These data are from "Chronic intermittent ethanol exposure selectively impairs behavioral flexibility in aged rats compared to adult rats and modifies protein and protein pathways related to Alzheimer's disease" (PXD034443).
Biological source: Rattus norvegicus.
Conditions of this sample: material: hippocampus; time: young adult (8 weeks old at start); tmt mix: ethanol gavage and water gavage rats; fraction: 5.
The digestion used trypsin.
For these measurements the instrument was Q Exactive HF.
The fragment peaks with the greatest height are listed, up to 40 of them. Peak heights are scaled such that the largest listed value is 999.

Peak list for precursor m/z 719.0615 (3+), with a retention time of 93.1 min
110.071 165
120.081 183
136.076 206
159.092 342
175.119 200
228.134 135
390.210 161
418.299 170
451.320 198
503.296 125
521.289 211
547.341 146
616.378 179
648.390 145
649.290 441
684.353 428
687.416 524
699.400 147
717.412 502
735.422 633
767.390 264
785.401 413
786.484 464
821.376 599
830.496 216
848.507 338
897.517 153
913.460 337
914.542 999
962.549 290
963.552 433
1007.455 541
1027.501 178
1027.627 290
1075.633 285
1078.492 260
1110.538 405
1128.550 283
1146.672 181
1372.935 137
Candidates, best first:
1. [+304.2071]-ESYTQNTIQVAIQSLR (very high, 99%)
Modifications: a TMTpro tag on the N-terminus
Elemental formula: C87[13C]7H156N24[15N]2O31
Matched intensity: 47%
Bond coverage: 12 of 15
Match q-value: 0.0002
Observed mass: 2154.163 Da
Stretches of unproven order: E1-S2, Q13-L15
Fragment ions:
- 175.119: y1
- 503.296: y4
- 616.378: y5
- 687.416: y6
- 786.484: y7
- 914.542: y8
- 1027.627: y9
- 521.289: b2
- 684.353: b3
- 785.401: b4
- 913.460: b5
- 1027.501: b6
- 1128.550: b7
- 897.517: y8-NH3
- 767.390: b4-H2O
- 1110.538: b7-H2O
- 228.134: internal QV
- 136.076: imm. Y